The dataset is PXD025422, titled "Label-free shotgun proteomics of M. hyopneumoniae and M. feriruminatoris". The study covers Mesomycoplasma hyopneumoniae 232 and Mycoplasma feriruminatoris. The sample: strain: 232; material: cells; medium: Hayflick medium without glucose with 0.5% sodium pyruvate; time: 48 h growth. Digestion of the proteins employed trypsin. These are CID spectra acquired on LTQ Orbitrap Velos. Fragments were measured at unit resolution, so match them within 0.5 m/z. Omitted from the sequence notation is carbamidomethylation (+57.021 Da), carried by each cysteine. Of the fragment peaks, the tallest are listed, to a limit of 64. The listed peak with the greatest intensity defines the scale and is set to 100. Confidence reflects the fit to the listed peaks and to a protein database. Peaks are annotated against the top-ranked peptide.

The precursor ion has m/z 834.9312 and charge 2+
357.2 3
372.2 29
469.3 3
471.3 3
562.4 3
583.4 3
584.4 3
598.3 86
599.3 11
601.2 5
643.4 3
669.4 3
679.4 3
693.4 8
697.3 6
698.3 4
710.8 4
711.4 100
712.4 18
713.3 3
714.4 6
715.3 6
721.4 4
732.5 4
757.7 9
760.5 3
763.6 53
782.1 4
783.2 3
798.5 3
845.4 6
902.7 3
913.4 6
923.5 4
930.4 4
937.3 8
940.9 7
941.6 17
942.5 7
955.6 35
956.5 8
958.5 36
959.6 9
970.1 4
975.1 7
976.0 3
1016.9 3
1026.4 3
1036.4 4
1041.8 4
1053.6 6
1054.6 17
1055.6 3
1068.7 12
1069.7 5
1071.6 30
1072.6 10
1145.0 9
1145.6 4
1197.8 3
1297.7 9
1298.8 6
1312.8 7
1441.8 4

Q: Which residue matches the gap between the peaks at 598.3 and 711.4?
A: The match is leucine or isoleucine (L/I): gap 113.1, residue mass 113.1.

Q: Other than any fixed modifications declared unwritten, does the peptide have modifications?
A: No, nothing to report.

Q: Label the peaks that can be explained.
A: 372.2 [y3 +PQK], 598.3 [y5 +PE], 711.4 [y6 +L], 955.6 [y8 +MI], 1068.7 [y9 +L], 1197.8 [y10 +E], 1312.8 [y11 +D], 1441.8 [y12 +E], 721.4 [y12²⁺], 357.2 [b3 +LNE], 601.2 [b5 +DE], 714.4 [b6 +L], 845.4 [b7 +M], 958.5 [b8 +I], 1071.6 [b9 +L], 1297.7 [b11 +PE], 693.4 [y6-H2O], 583.4 [b5-H2O], 697.3 [b6-NH3], 941.6 [b8-NH3], 1053.6 [b9-H2O], 1054.6 [b9-NH3], 599.3 [y5 isotope], 698.3 [b6-NH3 isotope], 712.4 [y6 isotope], 942.5 [b8-NH3 isotope], 956.5 [y8 isotope], 959.6 [b8 isotope], 1055.6 [b9-NH3 isotope], 1069.7 [y9 isotope], 1072.6 [b9 isotope], 1298.8 [b11 isotope]

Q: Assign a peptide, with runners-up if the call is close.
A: LNEDELMILPEPQK
Estimated confidence: 0.99
Not ruled out: -

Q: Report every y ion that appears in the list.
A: y3, y5, y6, y8, y9, y10, y11 and y12.

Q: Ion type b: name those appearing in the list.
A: b3, b5, b6, b7, b8, b9 and b11.

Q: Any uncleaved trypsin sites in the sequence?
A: None.

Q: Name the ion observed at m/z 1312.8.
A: m/z 1312.8 is identified as y11, representing the last 11 residues (DELMILPEPQK), charge 1+.